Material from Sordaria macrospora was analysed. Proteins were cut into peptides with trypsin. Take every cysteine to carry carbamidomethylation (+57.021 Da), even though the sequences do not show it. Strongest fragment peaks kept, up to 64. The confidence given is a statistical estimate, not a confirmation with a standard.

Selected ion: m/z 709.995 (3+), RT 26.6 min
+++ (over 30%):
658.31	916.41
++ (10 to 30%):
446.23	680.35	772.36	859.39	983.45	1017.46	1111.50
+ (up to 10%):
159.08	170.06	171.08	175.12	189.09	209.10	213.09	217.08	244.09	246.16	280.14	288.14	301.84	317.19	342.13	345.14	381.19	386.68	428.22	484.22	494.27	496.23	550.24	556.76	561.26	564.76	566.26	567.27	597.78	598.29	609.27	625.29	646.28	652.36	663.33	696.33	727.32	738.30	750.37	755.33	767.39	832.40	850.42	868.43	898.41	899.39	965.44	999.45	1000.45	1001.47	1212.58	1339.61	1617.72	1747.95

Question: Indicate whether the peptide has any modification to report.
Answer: The answer is no.

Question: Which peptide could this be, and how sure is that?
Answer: WTAHALSTDQTGSNPDEAAR
Chance of being right: 99%
Lower-ranked matches: none close

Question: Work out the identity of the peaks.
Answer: {"171.08": "internal-ST-H2O", "175.12": "y1", "189.09": "internal-ST", "209.10": "internal-AH", "213.09": "internal-PD", "217.08": "internal-TD", "244.09": "internal-DQ", "246.16": "y2", "280.14": "internal-AHA", "288.14": "b2", "317.19": "y3", "345.14": "internal-TDQ", "381.19": "internal-TAHA", "386.68": "y7(2+)", "428.22": "y4-H2O", "446.23": "y4", "496.23": "b4", "561.26": "y5", "567.27": "b5", "597.78": "b11-H2O(2+)", "652.36": "a6", "658.31": "y6", "680.35": "b6", "727.32": "b14-NH3(2+)", "755.33": "y7-NH3", "767.39": "b7", "772.36": "y7", "850.42": "b8-H2O", "859.39": "y8", "868.43": "b8", "899.39": "y9-NH3", "916.41": "y9", "965.44": "b9-H2O", "983.45": "b9", "999.45": "y10-H2O", "1017.46": "y10"}